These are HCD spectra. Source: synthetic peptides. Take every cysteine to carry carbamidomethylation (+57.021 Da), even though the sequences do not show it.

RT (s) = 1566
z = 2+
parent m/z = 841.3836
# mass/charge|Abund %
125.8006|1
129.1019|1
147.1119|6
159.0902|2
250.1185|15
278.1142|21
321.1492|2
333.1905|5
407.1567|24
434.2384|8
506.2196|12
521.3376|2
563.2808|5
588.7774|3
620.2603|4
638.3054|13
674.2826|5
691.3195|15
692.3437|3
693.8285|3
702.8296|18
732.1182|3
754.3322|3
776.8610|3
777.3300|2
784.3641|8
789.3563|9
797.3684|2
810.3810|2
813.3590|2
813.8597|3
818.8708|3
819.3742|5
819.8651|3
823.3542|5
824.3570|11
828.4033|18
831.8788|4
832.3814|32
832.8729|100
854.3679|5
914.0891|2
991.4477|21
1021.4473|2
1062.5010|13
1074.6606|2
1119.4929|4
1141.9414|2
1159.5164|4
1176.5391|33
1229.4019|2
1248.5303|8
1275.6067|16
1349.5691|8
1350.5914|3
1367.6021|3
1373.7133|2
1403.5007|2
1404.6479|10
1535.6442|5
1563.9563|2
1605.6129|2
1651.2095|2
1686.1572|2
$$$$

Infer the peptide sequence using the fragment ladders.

Neutral mass 1680.753 Da (precursor m/z 841.3836, 2+).

Here is the y series, read from the C-terminus and starting from water plus a proton (19.018):
y1 147.1119: +128.0941 = K
y2 333.1905: +186.0786 = W
y3 434.2384: +101.0479 = T
y4 563.2808: +129.0424 = E
y6 828.4033: +265.1225 = a gap consistent with H + Q
y7 991.4477: +163.0444 = Y
y8 1062.5010: +71.0533 = A
y9 1176.5391: +114.0381 = N
y10 1275.6067: +99.0676 = V
y11 1404.6479: +129.0412 = E
Taking the last y ion from MH+ leaves 277.11 = a gap consistent with N + Y

b-ion series, N-terminus onward, starting at 1.007 (a proton):
b2 278.1142: +277.1069 = a gap consistent with N + Y
b3 407.1567: +129.0425 = E
b4 506.2196: +99.0629 = V
b5 620.2603: +114.0407 = N
b7 854.3679: +234.1076 = a gap consistent with A + Y, or F + S, or H + P
b9 1119.4929: +265.1250 = a gap consistent with H + Q
b10 1248.5303: +129.0374 = E
b11 1349.5691: +101.0388 = T
b12 1535.6442: +186.0751 = W
Final b -> MH+ less water: 128.11 = K

So far the sequence reads (277.1069 Da)EVNAY(265.1250 Da)ETWK, with masses in place of the unread parts.

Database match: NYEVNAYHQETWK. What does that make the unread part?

277.1069: NY, 277.106 by calculation
265.1250: HQ, 265.117 by calculation
Whole peptide: calculated 1680.753 Da, measured 1680.753.

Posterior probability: 99%
Fragment assignments: 832.8729 -> parent-NH3²⁺ | 1176.5391 -> y9 | 832.3814 -> parent-H2O²⁺ | 407.1567 -> b3 | 278.1142 -> b2 | 991.4477 -> y7 | 828.4033 -> y6 | 702.8296 -> y11²⁺ | 1275.6067 -> y10 | 250.1185 -> a2 | 638.3054 -> y10²⁺ | 1062.5010 -> y8 | 506.2196 -> b4 | 1404.6479 -> y11 | 784.3641 -> y12²⁺ | 1349.5691 -> b11 | 434.2384 -> y3 | 1248.5303 -> b10 | 147.1119 -> y1 | 333.1905 -> y2 | 1535.6442 -> b12 | 854.3679 -> b7 | 674.2826 -> b6-NH3 | 563.2808 -> y4 | 1119.4929 -> b9 | 1159.5164 -> y9-NH3 | 620.2603 -> b5 | 693.8285 -> y11-H2O²⁺ | 588.7774 -> y9²⁺ | 810.3810 -> y6-H2O | 159.0902 -> imm(W) | 129.1019 -> y1-H2O